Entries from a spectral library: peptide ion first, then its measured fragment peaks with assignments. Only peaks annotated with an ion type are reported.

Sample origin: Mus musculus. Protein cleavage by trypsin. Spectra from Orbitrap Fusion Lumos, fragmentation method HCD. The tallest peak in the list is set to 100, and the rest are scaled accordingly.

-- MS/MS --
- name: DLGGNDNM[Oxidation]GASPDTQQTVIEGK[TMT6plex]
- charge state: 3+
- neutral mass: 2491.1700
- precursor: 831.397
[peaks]
185.09 Th / 3 (internal SP)
201.12 Th / 17 (a2)
212.10 Th / 11 (internal TQ-H2O)
213.09 Th / 15 (internal PD)
216.10 Th / 3 (internal GAS)
229.12 Th / 4 (b2)
230.11 Th / 9 (internal TQ)
230.17 Th / 23 (cleaved tag)
243.13 Th / 3 (internal IE)
257.12 Th / 4 (internal QQ)
286.14 Th / 3 (b3)
296.12 Th / 7 (internal PDT-H2O)
300.12 Th / 3 (internal SPD)
313.15 Th / 3 (internal GASP)
314.13 Th / 7 (internal PDT)
340.16 Th / 2 (internal TQQ-H2O)
343.16 Th / 3 (b4)
344.12 Th / 6 (internal NDN)
358.17 Th / 3 (internal TQQ)
376.28 Th / 21 (y1)
433.30 Th / 81 (y2)
442.19 Th / 10 (internal PDTQ)
459.22 Th / 2 (internal TQQT)
544.33 Th / 9 (y3-H2O)
562.34 Th / 80 (y3)
570.25 Th / 7 (internal PDTQQ)
669.25 Th / 4 (b7-NH3)
675.42 Th / 100 (y4)
686.27 Th / 3 (b7)
769.31 Th / 3 (b8-CH4SO)
774.49 Th / 31 (y5)
816.28 Th / 4 (b8-NH3)
875.54 Th / 20 (y6)
943.36 Th / 4 (b10-H2O)
944.35 Th / 3 (b10-NH3)
986.57 Th / 3 (y7-NH3)
1003.60 Th / 7 (y7)
1030.39 Th / 4 (b11-H2O)
1031.38 Th / 3 (b11-NH3)
1048.40 Th / 5 (b11)
Confidence: 99%

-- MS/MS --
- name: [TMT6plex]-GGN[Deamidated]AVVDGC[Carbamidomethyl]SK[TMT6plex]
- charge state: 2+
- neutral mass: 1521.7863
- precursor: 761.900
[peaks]
230.17 Th / 58 (cleaved tag)
244.09 Th / 2 (internal GN[Deamidated]A)
259.20 Th / 1 (a1)
287.19 Th / 9 (b1)
316.22 Th / 3 (a2)
344.21 Th / 4 (b2)
376.28 Th / 28 (y1)
459.24 Th / 83 (b3)
463.31 Th / 16 (y2)
502.28 Th / 4 (a4)
530.28 Th / 40 (b4)
601.35 Th / 18 (a5)
623.34 Th / 7 (y3)
629.35 Th / 43 (b5)
680.36 Th / 100 (y4)
700.42 Th / 4 (a6)
728.41 Th / 22 (b6)
752.90 Th / 10 (p-H2O^2+)
777.38 Th / 2 (y5-H2O)
778.36 Th / 2 (y5-NH3)
795.39 Th / 37 (y5)
825.43 Th / 2 (b7-H2O)
843.44 Th / 83 (b7)
876.45 Th / 2 (y6-H2O)
894.45 Th / 31 (y6)
900.46 Th / 7 (b8)
993.52 Th / 15 (y7)
1032.50 Th / 10 (a9)
1060.49 Th / 10 (b9)
1064.56 Th / 45 (y8)
1147.52 Th / 6 (b10)
1179.59 Th / 5 (y9)
1236.61 Th / 10 (y10)
Confidence: 99%

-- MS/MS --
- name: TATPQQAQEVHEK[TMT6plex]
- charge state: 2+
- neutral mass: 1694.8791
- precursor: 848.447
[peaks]
145.10 Th / 10 (a2)
173.09 Th / 17 (b2)
198.12 Th / 7 (internal PQ-CO)
200.10 Th / 3 (internal QA)
226.12 Th / 36 (internal PQ)
230.17 Th / 14 (cleaved tag)
239.11 Th / 2 (internal HE-CO)
240.10 Th / 3 (internal QE-H2O)
256.13 Th / 3 (b3-H2O)
257.12 Th / 4 (internal QQ)
258.11 Th / 3 (internal QE)
267.11 Th / 3 (internal HE)
274.14 Th / 4 (b3)
309.16 Th / 6 (internal TPQ-H2O)
311.14 Th / 6 (internal AQE-H2O)
327.17 Th / 4 (internal TPQ)
328.16 Th / 5 (internal QQA)
329.15 Th / 3 (internal AQE)
354.18 Th / 29 (internal PQQ)
366.18 Th / 2 (internal EVH)
376.28 Th / 37 (y1)
425.21 Th / 13 (internal PQQA)
455.23 Th / 4 (internal TPQQ)
457.20 Th / 3 (internal QAQE)
481.24 Th / 2 (b5-H2O)
487.31 Th / 3 (y2-H2O)
491.26 Th / 3 (y6-NH3^2+)
505.32 Th / 47 (y2)
535.30 Th / 4 (y7^2+)
553.27 Th / 6 (internal PQQAQ)
590.32 Th / 6 (y8-H2O^2+)
590.81 Th / 11 (y8-NH3^2+)
599.33 Th / 5 (y8^2+)
609.30 Th / 2 (b6-H2O)
642.38 Th / 100 (y3)
654.35 Th / 4 (y9-H2O^2+)
654.84 Th / 10 (y9-NH3^2+)
663.36 Th / 3 (y9^2+)
682.32 Th / 9 (internal PQQAQE)
702.88 Th / 3 (y10-H2O^2+)
703.37 Th / 7 (y10-NH3^2+)
711.88 Th / 35 (y10^2+)
741.45 Th / 45 (y4)
753.40 Th / 3 (y11-H2O^2+)
762.41 Th / 5 (y11^2+)
852.48 Th / 8 (y5-H2O)
870.49 Th / 38 (y5)
980.54 Th / 8 (y6-H2O)
981.52 Th / 17 (y6-NH3)
998.55 Th / 32 (y6)
1051.57 Th / 3 (y7-H2O)
1069.58 Th / 54 (y7)
1179.63 Th / 6 (y8-H2O)
1180.62 Th / 16 (y8-NH3)
1197.64 Th / 21 (y8)
1307.69 Th / 3 (y9-H2O)
1308.68 Th / 8 (y9-NH3)
1325.70 Th / 6 (y9)
1422.75 Th / 17 (y10)
Confidence: 99%

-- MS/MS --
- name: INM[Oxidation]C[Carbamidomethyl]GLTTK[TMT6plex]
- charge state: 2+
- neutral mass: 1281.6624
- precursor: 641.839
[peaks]
133.04 Th / 2 (immonium C(cam))
200.14 Th / 3 (a2)
211.11 Th / 3 (b2-NH3)
218.06 Th / 4 (internal C[Carbamidomethyl]G)
228.13 Th / 17 (b2)
230.17 Th / 17 (cleaved tag)
262.09 Th / 14 (internal NM[Oxidation])
280.08 Th / 2 (internal M[Oxidation]C[Carbamidomethyl]-CO)
308.07 Th / 12 (internal M[Oxidation]C[Carbamidomethyl])
311.17 Th / 7 (b3-CH4SO)
331.14 Th / 4 (internal C[Carbamidomethyl]GL)
358.14 Th / 3 (b3-NH3)
365.09 Th / 10 (internal M[Oxidation]C[Carbamidomethyl]G)
375.17 Th / 10 (b3)
376.28 Th / 37 (y1)
422.12 Th / 2 (internal NM[Oxidation]C[Carbamidomethyl])
459.31 Th / 3 (y2-H2O)
477.32 Th / 54 (y2)
478.18 Th / 3 (internal M[Oxidation]C[Carbamidomethyl]GL)
479.14 Th / 3 (internal NM[Oxidation]C[Carbamidomethyl]G)
528.22 Th / 2 (b5-CH4SO)
528.27 Th / 1 (y7^2+)
560.36 Th / 5 (y3-H2O)
564.23 Th / 3 (a5)
575.20 Th / 2 (b5-NH3)
578.37 Th / 100 (y3)
592.22 Th / 2 (b5)
673.44 Th / 3 (y4-H2O)
691.45 Th / 25 (y4)
730.47 Th / 5 (y5-H2O)
748.48 Th / 64 (y5)
890.50 Th / 4 (y6-H2O)
891.48 Th / 2 (y6-NH3)
908.51 Th / 51 (y6)
991.54 Th / 9 (y7-CH4SO)
1055.54 Th / 2 (y7)
Confidence: 99%